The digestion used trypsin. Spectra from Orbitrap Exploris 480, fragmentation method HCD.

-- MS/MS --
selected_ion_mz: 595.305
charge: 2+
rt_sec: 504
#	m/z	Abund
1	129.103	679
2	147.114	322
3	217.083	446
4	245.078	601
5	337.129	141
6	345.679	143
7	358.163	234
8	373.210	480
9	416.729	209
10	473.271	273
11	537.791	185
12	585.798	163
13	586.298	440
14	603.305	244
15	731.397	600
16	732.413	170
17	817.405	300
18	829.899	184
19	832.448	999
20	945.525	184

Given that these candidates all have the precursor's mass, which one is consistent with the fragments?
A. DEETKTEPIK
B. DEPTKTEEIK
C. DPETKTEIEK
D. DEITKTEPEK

Answer D: DEITKTEPEK.

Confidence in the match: confident
Explained peaks: y7 = 832.448; y1-18 = 129.103; b2 = 245.078; y6 = 731.397; y3 = 373.210; a2 = 217.083; p-18^2+ = 586.298; y1 = 147.114; b7 = 817.405; y8^2+ = 473.271; y5 = 603.305; b3 = 358.163; y7^2+ = 416.729; y9^2+ = 537.791; y8 = 945.525